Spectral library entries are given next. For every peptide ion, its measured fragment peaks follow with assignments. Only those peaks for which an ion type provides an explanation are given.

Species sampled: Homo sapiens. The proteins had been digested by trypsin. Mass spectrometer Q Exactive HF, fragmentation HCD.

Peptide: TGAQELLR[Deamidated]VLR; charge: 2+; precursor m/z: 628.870
101.071 / 181 = imm. Q | 102.055 / 84 = imm. E | 112.087 / 66 = imm. R-NH3 | 158.092 / 118 = y1-NH3 | 159.076 / 340 = b2 | 175.119 / 1000 = y1 | 212.103 / 66 = b3-H2O | 230.113 / 224 = b3 | 288.203 / 640 = y2 | 358.171 / 101 = b4
387.270 / 152 = y3 | 544.356 / 161 = y4 | 640.411 / 66 = y5-NH3 | 657.441 / 201 = y5 | 770.523 / 186 = y6 | 882.540 / 96 = y7-NH3 | 899.570 / 190 = y7 | 1010.606 / 83 = y8-NH3
Estimated confidence: 90%

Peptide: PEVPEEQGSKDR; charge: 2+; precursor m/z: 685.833
101.071 / 38 = imm. Q | 102.055 / 50 = imm. E | 175.119 / 148 = y1 | 199.107 / 187 = a2 | 216.133 / 22 = internal-SK | 227.102 / 1000 = b2 | 298.174 / 31 = a3 | 326.171 / 326 = b3 | 523.248 / 307 = y9(2+) | 562.287 / 37 = y5
572.783 / 135 = y10(2+) | 690.348 / 46 = y6 | 819.392 / 48 = y7 | 948.431 / 41 = y8 | 1028.457 / 40 = y9-NH3 | 1045.490 / 929 = y9 | 1144.554 / 101 = y10 | 1273.597 / 29 = y11
Estimated confidence: 99%